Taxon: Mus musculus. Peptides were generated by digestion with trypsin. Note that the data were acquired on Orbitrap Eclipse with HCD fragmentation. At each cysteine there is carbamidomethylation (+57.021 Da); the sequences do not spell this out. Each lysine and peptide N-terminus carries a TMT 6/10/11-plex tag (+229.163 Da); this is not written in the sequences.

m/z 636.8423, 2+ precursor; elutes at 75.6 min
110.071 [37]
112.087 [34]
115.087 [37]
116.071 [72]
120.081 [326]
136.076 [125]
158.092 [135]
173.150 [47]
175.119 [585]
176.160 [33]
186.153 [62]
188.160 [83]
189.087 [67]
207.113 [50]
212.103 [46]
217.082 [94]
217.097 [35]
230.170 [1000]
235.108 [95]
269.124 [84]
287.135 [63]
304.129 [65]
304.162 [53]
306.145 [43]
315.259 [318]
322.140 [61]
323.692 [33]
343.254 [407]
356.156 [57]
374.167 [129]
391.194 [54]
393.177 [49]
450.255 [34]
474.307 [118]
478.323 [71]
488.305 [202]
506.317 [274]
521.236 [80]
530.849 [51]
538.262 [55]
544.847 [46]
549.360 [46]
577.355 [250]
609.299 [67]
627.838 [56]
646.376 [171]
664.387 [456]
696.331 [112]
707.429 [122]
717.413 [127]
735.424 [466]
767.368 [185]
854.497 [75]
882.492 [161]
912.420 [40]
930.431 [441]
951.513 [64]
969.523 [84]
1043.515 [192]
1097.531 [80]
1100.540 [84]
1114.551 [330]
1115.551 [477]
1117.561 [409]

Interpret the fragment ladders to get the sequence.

Neutral precursor mass: 1271.670 Da, from m/z 636.8423 at charge 2+.

y ladder from the C-terminus, baseline water + proton = 19.018:
y1 175.119: +156.101 = R
y2 304.162: +129.043 = E
y3 391.194: +87.032 = S
y4 538.262: +147.068 = F
y5 609.299: +71.037 = A
y6 696.331: +87.032 = S
y7 767.368: +71.037 = A
y8 930.431: +163.063 = Y
Intact peptide (MH+) less the final y ion: 342.25 = L/I with the terminal +229.16

b ladder, read from the N-terminal end, beginning with a proton (1.007):
b1 343.254: +342.247 = L/I with the terminal +229.16
b2 506.317: +163.063 = Y
b3 577.355: +71.038 = A
b4 664.387: +87.032 = S
b5 735.424: +71.037 = A
b6 882.492: +147.068 = F
b7 969.523: +87.031 = S
MH+ minus water minus the last b ion: 285.14 = a mass that would fit E + R, or V + W

The peptide that matches is LYASAFSER, with a calculated mass of 1271.671 Da. These steps cannot tell L from I.

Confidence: 99%
Peak labels: 112.087 -> Imm-R-NH3, 120.081 -> Imm-F, 136.076 -> Imm-Y, 158.092 -> y1-NH3, 175.119 -> y1, 189.087 -> SE-CO internal, 207.113 -> YA-CO internal, 217.082 -> SE internal, 230.170 -> cleaved tag, 235.108 -> YA internal, 287.135 -> y2-NH3, 304.129 -> YAS-H2O internal, 304.162 -> y2, 306.145 -> SAF internal, 315.259 -> a1, 322.140 -> YAS internal, 343.254 -> b1, 374.167 -> y3-NH3, 391.194 -> y3, 393.177 -> YASA internal, 478.323 -> a2, 488.305 -> b2-H2O, 506.317 -> b2, 521.236 -> y4-NH3, 538.262 -> y4, 549.360 -> a3, 577.355 -> b3, 609.299 -> y5, 627.838 -> precursor-H2O^2, 646.376 -> b4-H2O, 664.387 -> b4, 696.331 -> y6, 707.429 -> a5, 717.413 -> b5-H2O, 735.424 -> b5, 767.368 -> y7, 854.497 -> a6, 882.492 -> b6, 912.420 -> y8-H2O, 930.431 -> y8, 951.513 -> b7-H2O, 969.523 -> b7